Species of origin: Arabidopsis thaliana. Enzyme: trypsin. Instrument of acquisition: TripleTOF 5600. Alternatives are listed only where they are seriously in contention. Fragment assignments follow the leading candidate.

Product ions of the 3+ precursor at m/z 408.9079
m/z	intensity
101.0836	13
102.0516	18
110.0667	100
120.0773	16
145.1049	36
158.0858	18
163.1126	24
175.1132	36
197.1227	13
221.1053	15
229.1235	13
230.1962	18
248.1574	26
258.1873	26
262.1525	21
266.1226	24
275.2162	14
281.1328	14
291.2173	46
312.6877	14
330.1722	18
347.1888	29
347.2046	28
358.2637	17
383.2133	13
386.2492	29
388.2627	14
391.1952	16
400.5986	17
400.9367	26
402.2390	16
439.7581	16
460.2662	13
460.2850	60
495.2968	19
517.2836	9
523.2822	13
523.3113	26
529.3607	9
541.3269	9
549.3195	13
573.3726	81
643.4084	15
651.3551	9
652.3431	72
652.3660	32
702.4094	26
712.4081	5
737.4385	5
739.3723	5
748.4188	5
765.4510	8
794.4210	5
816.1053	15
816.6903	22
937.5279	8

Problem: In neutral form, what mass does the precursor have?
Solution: Computed: 1223.702 Da. Method: (m/z − 1.00728) × 3.

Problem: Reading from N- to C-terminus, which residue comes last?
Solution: Residue: arginine (R).

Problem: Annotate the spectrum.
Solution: 347.2046 = y3, 460.2850 = y4, 573.3726 = y5, 702.4094 = y6, 258.1873 = b1, 386.2492 = b2, 523.3113 = b3, 262.1525 = b3++, 652.3431 = b4, 765.4510 = b5, 383.2133 = b5++, 439.7581 = b6++, 330.1722 = y3-NH3, 748.4188 = b5-NH3, 517.2836 = b8-NH3++, 230.1962 = a1, 358.2637 = a2, 737.4385 = a5

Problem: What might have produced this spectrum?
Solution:
1) [+144.1021]-LQHELITAR [high, 98%]